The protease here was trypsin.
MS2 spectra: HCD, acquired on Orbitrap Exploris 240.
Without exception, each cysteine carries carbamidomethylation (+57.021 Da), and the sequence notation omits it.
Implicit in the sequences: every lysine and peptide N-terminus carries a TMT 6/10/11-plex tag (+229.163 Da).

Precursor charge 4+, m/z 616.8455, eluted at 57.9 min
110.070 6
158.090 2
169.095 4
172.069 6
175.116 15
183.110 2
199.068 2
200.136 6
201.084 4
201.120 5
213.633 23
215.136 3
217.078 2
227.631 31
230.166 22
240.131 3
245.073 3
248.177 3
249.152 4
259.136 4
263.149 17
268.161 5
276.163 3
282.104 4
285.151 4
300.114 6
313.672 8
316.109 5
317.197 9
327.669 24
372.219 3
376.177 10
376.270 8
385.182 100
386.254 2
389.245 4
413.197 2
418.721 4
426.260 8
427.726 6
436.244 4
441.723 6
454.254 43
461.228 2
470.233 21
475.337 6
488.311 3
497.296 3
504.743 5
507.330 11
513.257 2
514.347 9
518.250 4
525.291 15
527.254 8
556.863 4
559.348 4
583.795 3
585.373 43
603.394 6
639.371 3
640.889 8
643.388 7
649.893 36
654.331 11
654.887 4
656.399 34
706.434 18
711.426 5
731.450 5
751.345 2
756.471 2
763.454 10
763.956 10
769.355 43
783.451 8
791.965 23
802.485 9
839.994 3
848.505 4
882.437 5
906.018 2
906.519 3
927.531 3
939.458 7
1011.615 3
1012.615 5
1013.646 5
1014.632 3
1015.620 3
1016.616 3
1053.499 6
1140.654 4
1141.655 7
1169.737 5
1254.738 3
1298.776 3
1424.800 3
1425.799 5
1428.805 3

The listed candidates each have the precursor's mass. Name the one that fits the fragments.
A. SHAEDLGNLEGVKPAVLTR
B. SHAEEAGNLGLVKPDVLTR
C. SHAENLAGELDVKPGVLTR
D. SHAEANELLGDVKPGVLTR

A. The matched b and y ions number 33 for A, 12 for B, 12 for C and 12 for D.

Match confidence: 99%
Explained peaks: 385.18 [b5^2], 454.25 [b2], 769.36 [b5], 585.37 [y9^2], 649.89 [y10^2], 656.40 [y6], 227.63 [b2^2], 327.67 [b4^2], 791.97 [y13^2], 230.17 [cleaved tag], 470.23 [b7^2], 706.43 [y11^2], 263.15 [b3^2], 175.12 [y1], 525.29 [b3], 654.33 [b4], 507.33 [y7^2], 763.96 [y12^2 13C], 763.45 [y12^2], 376.18 [b5-H2O^2], 514.35 [int(GVK)], 317.20 [b1], 783.45 [y13-NH3^2], 640.89 [y10-H2O^2], 527.25 [b8^2], 426.26 [a2], 643.39 [int(EGVK)], 939.46 [b7], 441.72 [b6^2], 1053.50 [b8], 110.07 [imm. H], 172.07 [int(GN)], 1013.65 [y7], 1169.74 [y9], 316.11 [int(AED)], 882.44 [b6], 268.16 [int(PAV)], 848.51 [y14^2], 556.86 [y8^2], 285.15 [int(LGN)], 436.24 [b2-H2O], 201.08 [int(AE)], 169.10 [int(PA)], 389.25 [y3], 518.25 [b8-H2O^2], 259.14 [y2-NH3], 559.35 [y5], 215.14 [int(LT)], 1298.78 [y10], 372.22 [y3-NH3], 245.07 [int(ED)], 497.30 [a3], 906.52 [y15^2 13C], 488.31 [y4], 639.37 [y6-NH3], 583.80 [b9^2], 276.16 [y2], 839.99 [y14-NH3^2], 461.23 [b7-H2O^2], 158.09 [y1-NH3], 217.08 [int(ED-CO)], 906.02 [y15^2], 751.35 [b5-H2O]